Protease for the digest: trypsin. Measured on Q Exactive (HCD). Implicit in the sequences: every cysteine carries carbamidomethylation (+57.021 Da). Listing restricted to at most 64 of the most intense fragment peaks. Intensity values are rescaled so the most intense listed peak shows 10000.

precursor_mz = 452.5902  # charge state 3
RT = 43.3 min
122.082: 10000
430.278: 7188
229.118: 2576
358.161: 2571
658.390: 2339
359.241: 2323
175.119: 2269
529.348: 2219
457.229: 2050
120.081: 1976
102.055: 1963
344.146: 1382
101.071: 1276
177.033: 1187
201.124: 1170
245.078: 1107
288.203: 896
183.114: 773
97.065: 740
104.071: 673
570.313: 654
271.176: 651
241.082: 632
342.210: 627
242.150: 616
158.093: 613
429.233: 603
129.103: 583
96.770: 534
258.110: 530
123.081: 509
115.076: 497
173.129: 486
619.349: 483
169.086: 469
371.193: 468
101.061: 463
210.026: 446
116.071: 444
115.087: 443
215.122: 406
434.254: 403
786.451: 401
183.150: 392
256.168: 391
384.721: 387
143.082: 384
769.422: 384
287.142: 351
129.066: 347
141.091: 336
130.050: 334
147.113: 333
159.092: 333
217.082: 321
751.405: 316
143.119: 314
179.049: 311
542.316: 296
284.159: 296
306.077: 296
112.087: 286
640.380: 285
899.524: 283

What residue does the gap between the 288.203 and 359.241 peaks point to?
A gap of 71.038 fits alanine (A), residue mass 71.037.

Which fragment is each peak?
101.07  imm. Q
102.06  imm. E
112.09  imm. R-NH3
115.09  internal AA-CO
143.08  internal AA
158.09  y1-NH3
175.12  y1
201.12  a2
217.08  internal DE-CO
229.12  b2
242.15  internal LQ
245.08  internal DE
256.17  internal AAL
258.11  internal QE
271.18  y2-NH3
288.20  y2
342.21  y3-NH3
344.15  internal DEV
358.16  b3
359.24  y3
371.19  internal LQE
384.72  y7-H2O^2
429.23  a4
430.28  y4
457.23  b4
529.35  y5
542.32  a5
570.31  b5
640.38  y6-H2O
658.39  y6
769.42  y7-NH3
786.45  y7
899.52  y8

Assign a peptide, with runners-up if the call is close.
LDEVLQEVAALR (99%)

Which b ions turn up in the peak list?
b2, b3, b4 and b5.

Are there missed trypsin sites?
Zero.

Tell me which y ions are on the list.
y1, y2, y3, y4, y5, y6, y7 and y8.